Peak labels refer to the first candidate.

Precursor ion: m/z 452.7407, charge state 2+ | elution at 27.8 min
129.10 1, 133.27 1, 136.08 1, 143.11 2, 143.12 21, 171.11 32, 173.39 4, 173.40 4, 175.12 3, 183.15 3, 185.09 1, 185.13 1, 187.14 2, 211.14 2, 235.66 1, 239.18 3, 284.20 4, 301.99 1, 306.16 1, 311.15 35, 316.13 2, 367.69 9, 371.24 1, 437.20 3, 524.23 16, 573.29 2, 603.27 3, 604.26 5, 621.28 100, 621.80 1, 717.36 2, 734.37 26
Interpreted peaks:
- y5, 621.28
- y5^2+, 311.15
- b2, 171.11
- y6, 734.37
- a2, 143.12
- y4, 524.23
- y6^2+, 367.69
- y5-NH3, 604.26
- b3, 284.20
- y1, 175.12
- y3, 437.20
- internal LP-CO, 183.15
- y5-H2O, 603.27
- internal LP, 211.14
- internal PSM, 316.13
- y2, 306.16
- internal PS, 185.09
Potential peptides:
1) AVLPSMMR: 99%
Modifications: none; Formula: C38H69N11O10S2; Error: -0.2 ppm; Matched intensity: 91%; Bonds covered: 6 of 7; Protein match: 3-oxoacyl-[acyl-carrier-protein] reductase FabG1 (fabG12, A0A0D8FS18); Species: Ferrimicrobium acidiphilum; Order taken from the database: A1-V2

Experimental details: The sample was prepared from Ferrimicrobium acidiphilum DSM 19497. Conditions of this sample: run type: fraction series; strain: DSM 19497; material: cells; fraction: basic reverse phase fraction 11. The proteins underwent trypsin digestion. Acquired on Orbitrap Fusion with HCD.